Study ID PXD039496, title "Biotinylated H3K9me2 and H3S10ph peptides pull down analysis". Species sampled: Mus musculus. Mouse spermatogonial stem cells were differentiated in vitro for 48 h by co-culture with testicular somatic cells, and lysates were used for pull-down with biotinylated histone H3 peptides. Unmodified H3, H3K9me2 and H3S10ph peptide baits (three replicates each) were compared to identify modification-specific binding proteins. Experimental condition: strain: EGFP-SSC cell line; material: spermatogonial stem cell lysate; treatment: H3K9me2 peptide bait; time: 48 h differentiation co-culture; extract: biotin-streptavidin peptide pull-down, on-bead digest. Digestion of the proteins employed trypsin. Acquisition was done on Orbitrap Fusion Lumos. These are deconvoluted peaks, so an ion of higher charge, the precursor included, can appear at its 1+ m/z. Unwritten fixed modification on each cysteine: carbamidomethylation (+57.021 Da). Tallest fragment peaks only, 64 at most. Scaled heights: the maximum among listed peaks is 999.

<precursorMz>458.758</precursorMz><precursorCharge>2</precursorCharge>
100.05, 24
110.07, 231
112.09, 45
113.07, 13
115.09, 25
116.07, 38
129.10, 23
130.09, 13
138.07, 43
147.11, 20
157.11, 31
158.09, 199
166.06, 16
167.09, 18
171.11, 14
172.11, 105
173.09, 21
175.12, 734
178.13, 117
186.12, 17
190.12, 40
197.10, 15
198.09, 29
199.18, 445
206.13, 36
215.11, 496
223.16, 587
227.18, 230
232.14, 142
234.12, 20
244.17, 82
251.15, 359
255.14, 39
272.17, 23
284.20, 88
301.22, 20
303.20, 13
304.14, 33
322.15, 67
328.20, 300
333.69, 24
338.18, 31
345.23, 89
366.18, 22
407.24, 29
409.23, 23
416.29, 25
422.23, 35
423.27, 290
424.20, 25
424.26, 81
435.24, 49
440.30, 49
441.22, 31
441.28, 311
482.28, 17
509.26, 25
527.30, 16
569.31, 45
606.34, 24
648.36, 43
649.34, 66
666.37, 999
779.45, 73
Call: HLPSHIGR
How sure: 99%
Other contenders: -
PTMs: none
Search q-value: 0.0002
Protein's organism: Mus musculus
Order not shown by the fragments: none
Peak labels:
Imm-H	110.07
Imm-R-NH3	112.09
y1-H2O	157.11
y1-NH3	158.09
IG internal	171.11
y1	175.12
y2-NH3	215.11
a2	223.16
y2	232.14
b2	251.15
PSH-H2O internal	304.14
PSH internal	322.15
y3-NH3	328.20
y6++	333.69
SHI internal	338.18
y3	345.23
a4	407.24
b4	435.24
y4	482.28
y5	569.31
y6-H2O	648.36
y6-NH3	649.34
y6	666.37
y7	779.45